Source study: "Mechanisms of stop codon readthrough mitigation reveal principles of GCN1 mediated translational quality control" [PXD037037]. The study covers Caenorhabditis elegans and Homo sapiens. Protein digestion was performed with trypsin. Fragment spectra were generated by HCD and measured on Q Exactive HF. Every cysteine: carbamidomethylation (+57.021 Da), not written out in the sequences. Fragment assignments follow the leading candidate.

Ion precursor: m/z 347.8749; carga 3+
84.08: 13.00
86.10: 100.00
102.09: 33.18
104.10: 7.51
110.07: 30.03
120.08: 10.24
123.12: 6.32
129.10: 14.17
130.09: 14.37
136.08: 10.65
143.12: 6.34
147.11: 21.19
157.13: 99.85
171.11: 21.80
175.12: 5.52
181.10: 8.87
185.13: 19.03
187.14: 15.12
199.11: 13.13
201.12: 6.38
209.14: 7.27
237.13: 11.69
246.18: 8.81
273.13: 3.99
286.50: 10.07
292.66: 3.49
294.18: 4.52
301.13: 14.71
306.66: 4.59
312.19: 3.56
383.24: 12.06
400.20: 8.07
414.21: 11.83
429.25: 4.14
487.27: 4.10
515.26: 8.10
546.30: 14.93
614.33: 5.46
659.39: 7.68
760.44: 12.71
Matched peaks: y1+ = 147.11 | y2+ = 246.18 | y3+ = 383.24 | y4+ = 546.30 | y6+ = 760.44 | y7++ = 429.25 | y7+++ = 286.50 | b2+ = 185.13 | y1-H2O+ = 129.10 | y1-NH3+ = 130.09 | a2+ = 157.13 | internal PT-CO = 171.11 | internal PT-H2O = 181.10 | internal PT = 199.11 | internal HV-CO = 209.14 | internal HV = 237.13 | internal YH-CO = 273.13 | internal LPT-H2O = 294.18 | internal YH = 301.13 | internal LPT = 312.19 | internal YHV = 400.20 | internal IYH = 414.21 | internal TIYH = 515.26 | imm. K-NH3 = 84.08 | imm. L/I = 86.10 | imm. H = 110.07 | imm. Y = 136.08
Candidate peptides:
  ALPTIYHVK - confident
Modified residues: none
Elemental formula: C50H80N12O12
Calculated monoisotopic mass: 1040.6019 Da
Precursor error: +1.0 ppm
Explained intensity: 81%
Taxon: Caenorhabditis elegans
Specificity: one end was not made by the enzyme